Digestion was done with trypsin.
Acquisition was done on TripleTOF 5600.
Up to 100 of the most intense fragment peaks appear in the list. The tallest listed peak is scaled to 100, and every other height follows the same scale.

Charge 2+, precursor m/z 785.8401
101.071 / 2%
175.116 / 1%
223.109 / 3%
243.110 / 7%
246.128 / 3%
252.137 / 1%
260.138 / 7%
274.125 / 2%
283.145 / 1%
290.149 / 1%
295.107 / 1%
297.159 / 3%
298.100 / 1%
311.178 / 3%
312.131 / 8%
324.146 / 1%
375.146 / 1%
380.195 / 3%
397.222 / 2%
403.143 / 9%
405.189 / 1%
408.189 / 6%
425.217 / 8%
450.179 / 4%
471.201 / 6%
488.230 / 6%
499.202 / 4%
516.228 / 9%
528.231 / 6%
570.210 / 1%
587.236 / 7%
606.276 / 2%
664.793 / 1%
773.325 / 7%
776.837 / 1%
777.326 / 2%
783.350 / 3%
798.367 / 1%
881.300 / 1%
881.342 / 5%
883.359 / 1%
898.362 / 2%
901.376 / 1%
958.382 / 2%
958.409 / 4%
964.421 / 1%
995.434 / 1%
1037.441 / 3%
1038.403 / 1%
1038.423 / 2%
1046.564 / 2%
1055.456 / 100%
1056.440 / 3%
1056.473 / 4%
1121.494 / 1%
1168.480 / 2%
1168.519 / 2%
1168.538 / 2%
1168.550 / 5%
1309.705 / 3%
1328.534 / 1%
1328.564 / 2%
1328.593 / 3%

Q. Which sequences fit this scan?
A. GGQC(+57.02)IPGQWHC(+57.02)DR
Match probability: 99%

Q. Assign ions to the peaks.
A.
101.071 Q immonium
175.116 y1
243.110 b3
246.128 int C(+57.02)I-CO
274.125 int C(+57.02)I
290.149 y2
298.100 int HC(+57.02)
324.146 int WH
375.146 a4
403.143 b4
450.179 y3
488.230 a5
499.202 b5-NH3
516.228 b5
528.231 y8++
570.210 y4-NH3
587.236 y4
664.793 y10++
773.325 y5
776.837 precursor-H2O++
777.326 precursor-NH3++
798.367 b8
883.359 y6-H2O
901.376 y6
958.382 y7
1037.441 y8-H2O
1038.423 y8-NH3
1055.456 y8
1121.494 b10
1168.538 y9
1328.564 y10

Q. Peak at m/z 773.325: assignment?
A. It is y5 at m/z 773.325: the last 5 residues (WHCDR), charge 1+.

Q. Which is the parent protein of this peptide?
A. Low-density lipoprotein receptor-related protein 2 (Lrp2, P98158, Rattus norvegicus), residues 1076 to 1088; it is shared, with other genes numbering 1.